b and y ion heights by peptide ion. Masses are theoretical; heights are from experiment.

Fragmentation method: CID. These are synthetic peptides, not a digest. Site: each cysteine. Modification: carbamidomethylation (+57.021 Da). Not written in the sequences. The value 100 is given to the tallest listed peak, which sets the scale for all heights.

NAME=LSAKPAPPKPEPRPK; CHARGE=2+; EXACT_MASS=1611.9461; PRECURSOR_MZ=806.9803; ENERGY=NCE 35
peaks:
272.160, 1 [b3]
400.255, 5 [b4]
497.308, 60 [b5]
523.311, 19 [y9^2]
568.345, 15 [b6]
607.356, 12 [y11^2]
671.404, 7 [y12^2]
685.401, 16 [b13^2]
706.922, 7 [y13^2]
723.415, 21 [y6]
733.928, 4 [b14^2]
750.438, 2 [y14^2]
890.546, 9 [b9]
948.562, 8 [y8]
1045.615, 58 [y9]
1116.641, 80 [b11]
1213.694, 100 [b12]

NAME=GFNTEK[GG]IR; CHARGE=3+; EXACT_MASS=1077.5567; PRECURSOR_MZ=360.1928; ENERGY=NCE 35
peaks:
175.119, 4 [y1]
205.097, 17 [b2]
265.674, 10 [y3^2]
288.203, 7 [y2]
319.140, 2 [b3]
330.195, 4 [y4^2]
380.719, 19 [y5^2]
396.188, 2 [b6^2]
420.188, 5 [b4]
437.741, 100 [y6^2]
511.275, 2 [y7^2]
530.341, 4 [y3]
659.383, 5 [y4]

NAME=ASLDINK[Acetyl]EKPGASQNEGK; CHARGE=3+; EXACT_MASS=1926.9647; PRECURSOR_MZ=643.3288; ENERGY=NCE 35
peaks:
204.134, 2 [y2]
272.160, 2 [b3]
367.177, 1 [y7^2]
387.187, 14 [b4]
444.215, 95 [y9^2]
447.220, 2 [y4]
500.271, 22 [b5]
508.262, 23 [y10^2]
521.282, 19 [b9^2]
569.809, 3 [b10^2]
572.783, 15 [y11^2]
575.278, 3 [y5]
598.320, 3 [b11^2]
614.314, 11 [b6]
633.838, 6 [b12^2]
657.836, 22 [y12^2]
662.310, 6 [y6]
714.857, 83 [y13^2]
733.348, 4 [y7]
741.383, 1 [b14^2]
771.400, 66 [y14^2]
784.420, 7 [b7]
790.369, 8 [y8]
798.405, 2 [b15^2]
828.913, 100 [y15^2]
862.926, 6 [b16^2]
885.455, 71 [y16^2]
887.422, 94 [y9]
891.437, 2 [b17^2]
913.463, 24 [b8]
928.971, 8 [y17^2]
1041.557, 28 [b9]
1138.610, 1 [b10]